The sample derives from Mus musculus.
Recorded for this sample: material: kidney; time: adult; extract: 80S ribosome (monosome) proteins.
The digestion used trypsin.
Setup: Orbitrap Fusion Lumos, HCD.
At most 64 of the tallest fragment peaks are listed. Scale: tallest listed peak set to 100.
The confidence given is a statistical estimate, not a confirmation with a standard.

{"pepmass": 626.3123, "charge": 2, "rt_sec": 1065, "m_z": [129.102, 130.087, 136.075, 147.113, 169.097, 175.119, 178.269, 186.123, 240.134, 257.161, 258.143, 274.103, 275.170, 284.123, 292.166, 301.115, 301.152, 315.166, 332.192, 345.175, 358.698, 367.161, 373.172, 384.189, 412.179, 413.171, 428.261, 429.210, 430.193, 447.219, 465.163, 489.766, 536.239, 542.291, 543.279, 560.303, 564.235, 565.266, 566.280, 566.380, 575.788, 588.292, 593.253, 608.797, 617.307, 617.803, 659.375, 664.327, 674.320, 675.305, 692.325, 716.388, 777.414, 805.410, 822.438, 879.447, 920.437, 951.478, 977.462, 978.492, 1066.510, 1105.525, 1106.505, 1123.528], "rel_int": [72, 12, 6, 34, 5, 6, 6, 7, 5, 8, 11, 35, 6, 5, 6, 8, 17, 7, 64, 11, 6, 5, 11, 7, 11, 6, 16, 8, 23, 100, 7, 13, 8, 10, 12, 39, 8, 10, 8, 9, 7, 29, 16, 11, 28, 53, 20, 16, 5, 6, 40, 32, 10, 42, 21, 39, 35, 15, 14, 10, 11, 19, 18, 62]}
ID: TGDVYKC(+57.02)PVGR
Conf.: firm, 99%
Modifications: carbamidomethylation on C7 | Formula: C53H86N16O17S | Monoisotopic mass: 1250.6078 Da | Mass error: +1.8 ppm | Explained intensity: 26% | Bond coverage: 7 of 10 | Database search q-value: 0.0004 | Protein match: Integrin alpha-1 (Itga1, Q3V3R4) | Protein positions: 76-86 | Taxon: Mus musculus | Neutral mass: 1250.610 Da
Assignments: 617.803 prec-NH3++, 879.447 y7+, 274.103 b3+, 716.388 y6+, 588.292 y5+, 617.307 prec-H2O++, 428.261 y4+, 664.327 b6+, 489.766 y8++, 373.172 b4+, 345.175 a4+, 536.239 b5+, 575.788 y10++, 175.119 y1+, 136.075 immonium Y, 358.698 y6++